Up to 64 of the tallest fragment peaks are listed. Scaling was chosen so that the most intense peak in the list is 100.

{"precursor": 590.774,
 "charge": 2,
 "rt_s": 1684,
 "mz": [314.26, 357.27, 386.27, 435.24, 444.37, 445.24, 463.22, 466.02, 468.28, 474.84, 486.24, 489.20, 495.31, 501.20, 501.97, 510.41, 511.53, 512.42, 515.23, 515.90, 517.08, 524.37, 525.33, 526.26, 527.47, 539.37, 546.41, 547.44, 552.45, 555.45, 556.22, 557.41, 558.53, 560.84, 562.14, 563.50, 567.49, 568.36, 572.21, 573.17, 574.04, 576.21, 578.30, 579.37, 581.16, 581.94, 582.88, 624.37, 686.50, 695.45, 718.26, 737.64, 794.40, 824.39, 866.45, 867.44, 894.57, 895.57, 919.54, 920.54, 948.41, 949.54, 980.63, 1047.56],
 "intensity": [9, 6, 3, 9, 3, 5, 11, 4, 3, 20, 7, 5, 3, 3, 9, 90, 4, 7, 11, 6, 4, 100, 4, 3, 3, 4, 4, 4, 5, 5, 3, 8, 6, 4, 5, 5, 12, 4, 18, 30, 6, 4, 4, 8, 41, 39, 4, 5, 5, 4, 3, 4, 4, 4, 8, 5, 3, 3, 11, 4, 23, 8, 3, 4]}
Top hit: KVEEVTM[+15.9949]DVN[+0.9840]
P(correct): 98%
Runners-up: none in contention
Modifications: oxidation on M7 and deamidation on N10; Chemical formula: C48H81N11O21S; Theoretical neutral mass: 1179.5329 Da; Cleavages seen: 5 of 9; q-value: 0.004; Stretches of unproven order: K1-E3, V5-T6, M7-D8
Ion assignments: 357.27: b3, 468.28: b4-H2O, 474.84: b8²⁺, 486.24: b4, 495.31: y4, 524.37: b9²⁺, 567.49: b5-H2O, 686.50: b6, 824.39: y7, 948.41: b8, 949.54: b8 M+1, 1047.56: b9

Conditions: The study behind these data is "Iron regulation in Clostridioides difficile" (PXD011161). organism=Clostridioides difficile 050-P50-2011. Cells lysed by sonication in urea/thiourea/CHAPS buffer, acetone precipitation, SDS-PAGE with lanes cut into 10 slices, in-gel trypsin digestion; nanoLC (self-packed C18, 80 min acetic acid/acetonitrile gradient) on an Orbitrap Elite. Sample details: material: cells (cytoplasmic proteome); genotype: wild type; treatment: high iron; dose: 15 µM iron; time: exponential growth phase; medium: Clostridium difficile minimal medium (CDMM). Digestion: trypsin. Setup: LTQ Orbitrap Elite, CID. Fragment tolerance: 0.5 m/z.